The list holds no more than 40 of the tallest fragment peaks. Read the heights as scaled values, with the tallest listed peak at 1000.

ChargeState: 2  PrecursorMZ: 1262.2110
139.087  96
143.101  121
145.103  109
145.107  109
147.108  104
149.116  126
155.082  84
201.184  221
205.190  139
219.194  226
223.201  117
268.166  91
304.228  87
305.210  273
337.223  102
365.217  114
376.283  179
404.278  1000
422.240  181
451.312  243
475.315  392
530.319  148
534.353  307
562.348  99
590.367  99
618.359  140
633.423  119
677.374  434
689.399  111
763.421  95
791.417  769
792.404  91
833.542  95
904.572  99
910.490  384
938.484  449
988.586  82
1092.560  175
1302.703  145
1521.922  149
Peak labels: internal-PG 155.08, internal-GPL 268.17, tag ion 305.21, internal-PGPL 365.22, a1 376.28, b1 404.28, internal-PGPLG 422.24, y1 451.31, b2 475.32, a3 534.35, b3 562.35, y3-CH4SO 633.42, b4 677.37, a5 763.42, b5 791.42, y6-CH4SO 904.57, a6 910.49, b6 938.48, b8 1092.56, b10 1302.70, y13-CH4SO 1521.92
Candidate: [+304.2054]-VASDNFPGPLGPVASLVM[+15.9949]K[+304.2054]
Confidence: confident
Mods: an iTRAQ 8-plex tag on the N-terminus, oxidation on M18 and an iTRAQ 8-plex tag on K19; Formula: C100[13C]14H187N27[15N]2O32S; Error: +1.8 ppm; Explained intensity: 71%; Bonds covered: 9 of 18; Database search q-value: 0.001; Protein's organism: Phaeodactylum tricornutum; Observed mass: 2522.407 Da; Order not shown by the fragments: P7-G8, P9-L10, G11-M18

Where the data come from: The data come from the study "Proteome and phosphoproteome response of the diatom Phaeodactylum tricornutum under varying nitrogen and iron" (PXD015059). The sample was sourced from Phaeodactylum tricornutum. The sample was digested using trypsin. Instrument | LTQ Orbitrap Velos.